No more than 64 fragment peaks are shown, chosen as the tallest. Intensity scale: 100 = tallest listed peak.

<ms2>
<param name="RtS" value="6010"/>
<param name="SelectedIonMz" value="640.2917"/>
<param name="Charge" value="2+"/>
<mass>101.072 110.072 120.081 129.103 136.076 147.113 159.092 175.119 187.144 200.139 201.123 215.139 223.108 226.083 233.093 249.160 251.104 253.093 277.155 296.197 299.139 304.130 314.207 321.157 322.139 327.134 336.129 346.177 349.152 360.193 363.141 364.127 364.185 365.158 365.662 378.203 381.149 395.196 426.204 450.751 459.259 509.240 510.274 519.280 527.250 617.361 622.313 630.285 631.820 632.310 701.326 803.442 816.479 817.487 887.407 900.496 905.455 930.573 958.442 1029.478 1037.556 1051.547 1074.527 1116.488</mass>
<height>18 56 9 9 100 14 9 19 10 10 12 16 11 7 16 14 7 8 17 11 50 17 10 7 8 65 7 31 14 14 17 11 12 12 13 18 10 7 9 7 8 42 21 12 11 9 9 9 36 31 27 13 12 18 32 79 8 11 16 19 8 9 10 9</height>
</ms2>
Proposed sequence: YSAAWAEYYR (almost certain, 99%)
Mods: none; Molecular formula: C61H78N14O17; Calculated mass: 1278.5669 Da; Bond coverage: 6 of 9; Termini: one end was not made by the enzyme; Order taken from the database: Y1-S2, E7-Y9
Labelled peaks:
136.08 → immonium Y
159.09 → immonium W
175.12 → y1
223.11 → a2
233.09 → b2-H2O
251.10 → b2
304.13 → b3-H2O
321.16 → y2-NH3
322.14 → b3
630.29 → y4
701.33 → y5
887.41 → y6
958.44 → y7
1029.48 → y8

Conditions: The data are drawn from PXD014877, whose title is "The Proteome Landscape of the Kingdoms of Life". Sample details: organism: Gallus gallus; fraction: high-pH fraction 7. Protease: trypsin. Acquisition: HCD on Q Exactive.